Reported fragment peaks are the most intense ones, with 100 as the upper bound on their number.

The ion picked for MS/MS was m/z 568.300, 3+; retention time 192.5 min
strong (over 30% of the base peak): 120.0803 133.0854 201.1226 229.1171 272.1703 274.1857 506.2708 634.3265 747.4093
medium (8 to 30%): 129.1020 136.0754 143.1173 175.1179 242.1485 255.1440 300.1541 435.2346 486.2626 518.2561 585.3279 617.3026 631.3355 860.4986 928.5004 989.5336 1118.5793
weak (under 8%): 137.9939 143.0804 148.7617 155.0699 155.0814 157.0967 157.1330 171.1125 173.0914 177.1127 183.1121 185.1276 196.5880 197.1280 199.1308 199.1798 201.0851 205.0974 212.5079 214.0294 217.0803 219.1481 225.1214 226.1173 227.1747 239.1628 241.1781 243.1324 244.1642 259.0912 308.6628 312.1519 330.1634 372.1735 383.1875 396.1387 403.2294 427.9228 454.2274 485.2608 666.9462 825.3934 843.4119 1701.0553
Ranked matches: {"DLATALEQ(+0.98)LLQAYPR": "99%"}
Calculated monoisotopic mass: 1701.8938 Da
Share of listed intensity explained: 66%
Bond coverage: 11 of 14
Protein match: BH3-interacting domain death agonist (BID, P55957)
Organism: Homo sapiens
Annotated peaks: 201.1226 = a2 | 634.3265 = y5 | 506.2708 = y4 | 229.1171 = b2 | 747.4093 = y6 | 272.1703 = y2 | 435.2346 = y3 | 255.1440 = y2-NH3 | 175.1179 = y1 | 989.5336 = y8 | 136.0754 = immonium Y | 300.1541 = b3 | 617.3026 = y5-NH3 | 860.4986 = y7 | 585.3279 = b6 | 1118.5793 = y9 | 242.1485 = internal LQ | 383.1875 = b4-H2O | 372.1735 = internal LEQ(+0.98) | 825.3934 = b8-H2O | 173.0914 = internal AT | 843.4119 = b8 | 454.2274 = b5-H2O | 155.0814 = internal AT-H2O | 227.1747 = internal LL | 485.2608 = internal LEQ(+0.98)L | 243.1324 = internal LE | 185.1276 = internal LA | 199.1798 = internal LL-CO | 259.0912 = internal EQ(+0.98) | 157.1330 = internal LA-CO | 225.1214 = internal LE-H2O

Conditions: organism=Homo sapiens. Conditions of this sample: run type: fraction series; strain: HEK293; material: cells; dose: 1 mg peptide; fraction: 01. Digestion of the proteins employed trypsin. Fragment ions were generated by HCD.